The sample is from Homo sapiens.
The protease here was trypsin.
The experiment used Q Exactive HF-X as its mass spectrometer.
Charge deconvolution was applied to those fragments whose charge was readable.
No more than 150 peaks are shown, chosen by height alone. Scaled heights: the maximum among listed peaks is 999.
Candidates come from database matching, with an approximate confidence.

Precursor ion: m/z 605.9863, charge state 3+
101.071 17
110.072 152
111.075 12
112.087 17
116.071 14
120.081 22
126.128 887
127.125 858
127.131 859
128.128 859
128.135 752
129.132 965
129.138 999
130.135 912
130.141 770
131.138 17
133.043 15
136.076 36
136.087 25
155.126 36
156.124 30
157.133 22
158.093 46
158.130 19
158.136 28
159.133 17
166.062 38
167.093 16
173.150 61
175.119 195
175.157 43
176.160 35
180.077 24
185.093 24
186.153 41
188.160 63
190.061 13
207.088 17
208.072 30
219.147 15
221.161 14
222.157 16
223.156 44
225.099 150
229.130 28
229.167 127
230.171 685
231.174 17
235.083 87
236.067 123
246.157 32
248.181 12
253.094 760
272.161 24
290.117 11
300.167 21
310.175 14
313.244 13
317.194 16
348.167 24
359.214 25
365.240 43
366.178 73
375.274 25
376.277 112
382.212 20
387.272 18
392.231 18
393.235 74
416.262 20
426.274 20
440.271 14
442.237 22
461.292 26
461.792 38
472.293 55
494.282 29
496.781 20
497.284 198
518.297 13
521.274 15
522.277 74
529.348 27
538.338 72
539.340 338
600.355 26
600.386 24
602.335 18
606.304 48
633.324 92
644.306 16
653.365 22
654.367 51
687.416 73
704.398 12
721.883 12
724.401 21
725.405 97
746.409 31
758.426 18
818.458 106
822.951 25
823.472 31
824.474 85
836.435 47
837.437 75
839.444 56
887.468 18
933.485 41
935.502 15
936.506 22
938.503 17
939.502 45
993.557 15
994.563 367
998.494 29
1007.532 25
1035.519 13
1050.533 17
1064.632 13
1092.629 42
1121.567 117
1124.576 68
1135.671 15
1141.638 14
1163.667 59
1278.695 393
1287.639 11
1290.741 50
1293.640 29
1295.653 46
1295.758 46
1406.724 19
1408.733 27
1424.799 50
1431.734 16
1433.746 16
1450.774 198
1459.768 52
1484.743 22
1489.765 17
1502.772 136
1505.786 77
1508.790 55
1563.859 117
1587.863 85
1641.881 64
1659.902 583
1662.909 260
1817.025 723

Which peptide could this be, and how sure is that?
DHIC[+57.0215]K[+229.1629]DMSALVAAR - 99%

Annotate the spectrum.
| m/z | ion |
|---|---|
| 129.138 | tag reporter |
| 129.132 | tag reporter |
| 130.135 | tag reporter |
| 126.128 | tag reporter |
| 127.131 | tag reporter |
| 128.128 | tag reporter |
| 127.125 | tag reporter |
| 130.141 | tag reporter |
| 253.094 | b2 |
| 128.135 | tag reporter |
| 230.171 | cleaved tag |
| 1450.774 | y11 |
| 175.119 | y1 |
| 110.072 | H immonium |
| 225.099 | a2 |
| 1563.859 | y12 |
| 818.458 | y8 |
| 633.324 | int(C[+57.0215]K[+229.1629]D) |
| 235.083 | b2-18 |
| 366.178 | b3 |
| 687.416 | y7 |
| 1290.741 | y10 |
| 158.093 | y1-17 |
| 933.485 | y9 |
| 246.157 | y2 |
| 746.409 | int(IC[+57.0215]K[+229.1629]D) |
| 998.494 | b6 |
| 229.130 | y2-17 |
| 529.348 | y5 |
| 348.167 | b3-18 |
| 600.386 | y6 |
| 272.161 | int(SAL) |
| 442.237 | b5^2 |
| 300.167 | y3-17 |
| 416.262 | y4 |
| 131.138 | tag reporter |
| 112.087 | R-17 immonium |
| 231.174 | cleaved tag+i |
| 1433.746 | y11-17 |
| 317.194 | y3 |
| 644.306 | b9^2 |
| 133.043 | C(cam) immonium |
| 111.075 | H immonium+i |
| 290.117 | int(MSA) |